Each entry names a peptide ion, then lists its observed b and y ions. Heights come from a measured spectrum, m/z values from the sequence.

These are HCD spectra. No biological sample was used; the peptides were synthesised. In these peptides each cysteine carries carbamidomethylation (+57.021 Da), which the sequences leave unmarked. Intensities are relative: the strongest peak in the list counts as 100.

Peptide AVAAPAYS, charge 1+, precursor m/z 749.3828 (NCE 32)
171.113[25] (b2)
242.150[85] (b3)
269.113[52] (y2)
313.187[15] (b4)
340.150[6] (y3)
410.240[10] (b5)
437.203[100] (y4)
481.277[7] (b6)
508.240[11] (y5)

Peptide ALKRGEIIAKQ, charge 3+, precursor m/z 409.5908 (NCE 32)
147.076[100] (y1)
185.128[21] (b2)
275.171[29] (y2)
328.198[12] (b6^2)
346.208[26] (y3)
384.740[21] (b7^2)
457.775[6] (y8^2)
459.293[20] (y4)
521.822[52] (y9^2)
578.364[13] (y10^2)
655.389[39] (b6)
768.473[90] (b7)
881.557[49] (b8)
952.594[23] (b9)

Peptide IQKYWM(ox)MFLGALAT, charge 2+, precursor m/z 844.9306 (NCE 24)
120.066[6] (y1)
191.103[17] (y2)
242.150[43] (b2)
304.187[13] (y3)
370.245[9] (b3)
375.224[3] (y4)
432.245[9] (y5)
533.308[9] (b4)
545.329[12] (y6)
572.770[9] (b8^2)
629.312[16] (b9^2)
657.822[20] (b10^2)
692.398[7] (y7)
693.341[100] (b11^2)
719.388[16] (b5)
749.883[52] (b12^2)
785.401[42] (b13^2)
823.438[6] (y8)
866.423[17] (b6)
970.474[4] (y9)
997.463[14] (b7)
1144.532[30] (b8)
1156.553[4] (y10)
1257.616[35] (b9)
1314.637[9] (b10)
1385.674[48] (b11)
1447.711[9] (y12)
1498.759[13] (b12)